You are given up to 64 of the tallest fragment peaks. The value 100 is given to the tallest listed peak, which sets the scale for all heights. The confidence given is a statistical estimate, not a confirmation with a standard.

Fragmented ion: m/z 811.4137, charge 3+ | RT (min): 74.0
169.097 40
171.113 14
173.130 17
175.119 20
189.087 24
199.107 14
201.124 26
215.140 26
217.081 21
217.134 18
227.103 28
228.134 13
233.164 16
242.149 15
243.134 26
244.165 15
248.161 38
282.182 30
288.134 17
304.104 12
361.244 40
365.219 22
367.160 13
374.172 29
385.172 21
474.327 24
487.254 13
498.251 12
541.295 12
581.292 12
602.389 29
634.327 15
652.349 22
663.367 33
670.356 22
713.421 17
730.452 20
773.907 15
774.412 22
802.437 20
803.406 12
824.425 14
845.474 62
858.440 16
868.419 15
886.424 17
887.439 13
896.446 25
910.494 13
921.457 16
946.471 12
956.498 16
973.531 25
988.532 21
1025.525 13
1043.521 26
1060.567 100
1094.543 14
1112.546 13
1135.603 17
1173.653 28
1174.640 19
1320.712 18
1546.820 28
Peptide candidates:
1) SEPAITWTPEFLSQDQGAILTK	0.99
Molecular formula: C110H170N26O36
Precursor mass error: -3.2 ppm
Backbone bonds with an ion: 15 of 21
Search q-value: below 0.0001
Residues the ladder does not order: S1-E2, P3-A4, T6-W7, P9-E10, G17-A18, T21-K22
Peak identities: 248.16 y2, 361.24 y3, 474.33 y4, 602.39 y6, 730.45 y7, 845.47 y8, 973.53 y9, 1060.57 y10, 1173.65 y11, 1320.71 y12, 1546.82 y14, 773.91 y14++, 824.43 y15++, 217.08 b2, 385.17 b4, 498.25 b5, 886.42 b8, 1112.55 b10, 713.42 y7-NH3, 956.50 y9-NH3, 1043.52 y10-NH3, 652.35 y12-NH3++, 367.16 b4-H2O, 581.29 b6-H2O, 868.42 b8-H2O, 189.09 a2, 858.44 a8, 169.10 internal-PA, 171.11 internal-TP-CO, 173.13 internal-LS-CO, 199.11 internal-TP, 201.12 internal-LS, 215.14 internal-IT, 227.10 internal-EP, 242.15 internal-GAI, 282.18 internal-PAI, 288.13 internal-TW, 374.17 internal-PEF, 487.25 internal-PEFL, 670.36 internal-PAITWT, 774.41 y14++ isotope

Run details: Biological source: Maribacter sp. MAR_2009_72. Sample conditions: strain: MAR_2009_72 (DSM 29384); material: cells; medium: HaHa_100V with 0.3 g/L casamino acids; treatment: galactose; dose: 2 g/L; time: harvest at OD600 0.25. Proteolytic enzyme: trypsin. The spectra come from Q Exactive HF, and fragmentation was by HCD.